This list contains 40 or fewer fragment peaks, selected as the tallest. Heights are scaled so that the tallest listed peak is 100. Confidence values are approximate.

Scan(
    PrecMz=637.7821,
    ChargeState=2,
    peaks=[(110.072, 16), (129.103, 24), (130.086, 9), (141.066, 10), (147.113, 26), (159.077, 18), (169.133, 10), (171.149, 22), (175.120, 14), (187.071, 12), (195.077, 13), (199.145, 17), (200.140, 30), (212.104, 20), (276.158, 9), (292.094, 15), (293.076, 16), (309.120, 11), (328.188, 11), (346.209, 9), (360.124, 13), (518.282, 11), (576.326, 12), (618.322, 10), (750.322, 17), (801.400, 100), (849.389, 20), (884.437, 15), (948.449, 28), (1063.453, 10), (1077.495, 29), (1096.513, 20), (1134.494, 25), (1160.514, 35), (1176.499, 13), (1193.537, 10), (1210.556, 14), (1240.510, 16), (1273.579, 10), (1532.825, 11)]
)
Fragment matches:
| m/z | ion |
|---|---|
| 801.400 | y7 |
| 1160.514 | y10 |
| 948.449 | y8 |
| 147.113 | y1 |
| 129.103 | y1-H2O |
| 1096.513 | y10-CH4SO |
| 212.104 | b2 |
| 884.437 | y8-CH4SO |
| 195.077 | b2-NH3 |
| 360.124 | PDM(ox) internal |
| 309.120 | b3-H2O |
| 518.282 | y4 |
| 1063.453 | y9 |
| 130.086 | y1-NH3 |
| 276.158 | y2 |
Rank 1: NPDM(ox)PADELEK
Est. probability: 0.99
Not ruled out: none in contention
PTMs: oxidation on M4
Chemical formula: C52H83N13O22S
Calculated mass: 1273.5496 Da
Matched intensity: 47%
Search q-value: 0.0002
Protein's organism: Enterobacter cloacae
Measured neutral mass: 1273.550 Da
Order not shown by the fragments: P5-D7, E8-L9

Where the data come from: Species: Enterobacter cloacae. The sample: strain: ATCC 23355; material: cell lysate; extract: streptavidin enrichment of click-labelled proteins. Proteins were subjected to digestion with trypsin. Mass spectrometer: Q Exactive Plus. Peaks come from MaxQuant's processed lists, in which most multiply charged fragments are given as 1+.